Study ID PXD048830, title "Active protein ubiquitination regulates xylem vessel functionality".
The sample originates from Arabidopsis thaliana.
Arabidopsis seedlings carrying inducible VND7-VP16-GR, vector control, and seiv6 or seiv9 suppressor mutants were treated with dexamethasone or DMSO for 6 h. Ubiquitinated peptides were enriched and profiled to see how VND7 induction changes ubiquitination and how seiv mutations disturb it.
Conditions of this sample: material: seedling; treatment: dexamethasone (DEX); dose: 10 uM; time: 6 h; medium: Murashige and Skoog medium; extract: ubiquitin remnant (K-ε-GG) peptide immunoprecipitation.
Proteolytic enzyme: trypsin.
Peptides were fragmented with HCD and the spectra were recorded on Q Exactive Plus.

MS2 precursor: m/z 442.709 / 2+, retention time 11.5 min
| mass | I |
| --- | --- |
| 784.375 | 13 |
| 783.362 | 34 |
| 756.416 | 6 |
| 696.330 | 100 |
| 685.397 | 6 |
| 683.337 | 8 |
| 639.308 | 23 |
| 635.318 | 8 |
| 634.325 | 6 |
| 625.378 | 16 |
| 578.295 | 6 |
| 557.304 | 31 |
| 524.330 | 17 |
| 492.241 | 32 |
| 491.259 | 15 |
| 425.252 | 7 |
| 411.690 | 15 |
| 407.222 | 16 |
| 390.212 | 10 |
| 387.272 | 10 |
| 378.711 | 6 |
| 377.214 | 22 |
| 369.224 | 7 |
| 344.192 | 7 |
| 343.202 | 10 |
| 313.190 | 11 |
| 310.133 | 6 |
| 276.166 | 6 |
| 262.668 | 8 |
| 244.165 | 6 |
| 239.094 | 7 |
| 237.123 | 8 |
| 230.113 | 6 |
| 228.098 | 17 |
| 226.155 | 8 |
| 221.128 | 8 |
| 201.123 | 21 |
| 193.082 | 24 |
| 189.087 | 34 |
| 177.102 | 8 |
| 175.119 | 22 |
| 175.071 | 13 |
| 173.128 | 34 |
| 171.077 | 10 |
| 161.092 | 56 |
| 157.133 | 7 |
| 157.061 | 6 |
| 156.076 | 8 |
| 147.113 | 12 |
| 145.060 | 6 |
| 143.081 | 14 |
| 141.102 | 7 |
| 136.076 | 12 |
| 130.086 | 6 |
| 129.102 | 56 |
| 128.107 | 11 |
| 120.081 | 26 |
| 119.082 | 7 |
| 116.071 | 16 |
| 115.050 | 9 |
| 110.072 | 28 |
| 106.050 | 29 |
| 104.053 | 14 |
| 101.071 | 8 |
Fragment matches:
175.119 → y1 +R
276.166 → y2 +T
377.214 → y3 +T
492.241 → y4 +D
639.308 → y5 +F
696.330 → y6 +G
783.362 → y7 +S
189.087 → b2 +TS
171.077 → b2-H2O
228.098 → b3-H2O
161.092 → a2
120.081 → F immonium
Possible sequences:
  TSGFDTTR | 0.99
Formula: C36H57N11O15
Calculated mass: 883.4036 Da
Backbone bonds with an ion: 7 of 7
Measured neutral mass: 883.403 Da
Probable co-eluting peptide: AGMTHIVR (2+), giving y3 387.272, y4 524.330, y5 625.378, y6 756.416